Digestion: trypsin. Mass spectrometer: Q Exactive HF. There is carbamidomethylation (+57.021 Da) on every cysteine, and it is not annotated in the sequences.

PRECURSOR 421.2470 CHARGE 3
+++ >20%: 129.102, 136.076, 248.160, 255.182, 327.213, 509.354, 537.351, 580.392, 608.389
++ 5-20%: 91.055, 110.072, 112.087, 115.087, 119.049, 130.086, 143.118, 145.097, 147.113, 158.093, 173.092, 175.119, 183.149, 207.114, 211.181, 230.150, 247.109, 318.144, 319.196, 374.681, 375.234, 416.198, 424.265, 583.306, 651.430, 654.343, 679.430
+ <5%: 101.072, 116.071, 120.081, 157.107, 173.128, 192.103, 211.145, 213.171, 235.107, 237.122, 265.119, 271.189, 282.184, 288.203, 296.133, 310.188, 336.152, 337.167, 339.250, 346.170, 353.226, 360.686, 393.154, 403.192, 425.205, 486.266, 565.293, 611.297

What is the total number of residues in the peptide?
12 residues.

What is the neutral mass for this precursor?
First m/z − 1.00728, then × 3: 1260.719 Da.

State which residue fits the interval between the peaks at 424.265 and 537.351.
Measured gap 113.086 versus residue mass 113.084: a match to leucine or isoleucine (L/I).

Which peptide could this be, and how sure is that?
GLRPLAAYTATK, probability 99%

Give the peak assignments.
imm. Y = 136.08, b6 = 608.39, y2 = 248.16, b5 = 537.35, y1-H2O = 129.10, a6 = 580.39, b3 = 327.21, a5 = 509.35, y1 = 147.11, a7 = 651.43, y1-NH3 = 130.09, y3 = 319.20, a2 = 143.12, b7 = 679.43, y5 = 583.31, internal TA = 173.09, y2-H2O = 230.15, internal PL-CO = 183.15, internal AY-CO = 207.11, internal TA-CO = 145.10, imm. R-NH3 = 112.09, internal YT-H2O = 247.11, internal AYT-H2O = 318.14, y6 = 654.34, b4 = 424.27, internal AY = 235.11, internal PL = 211.15, y5-H2O = 565.29, internal AYT = 336.15, internal YT = 265.12, internal YT-CO = 237.12, y2-NH3++ = 116.07, b3-NH3 = 310.19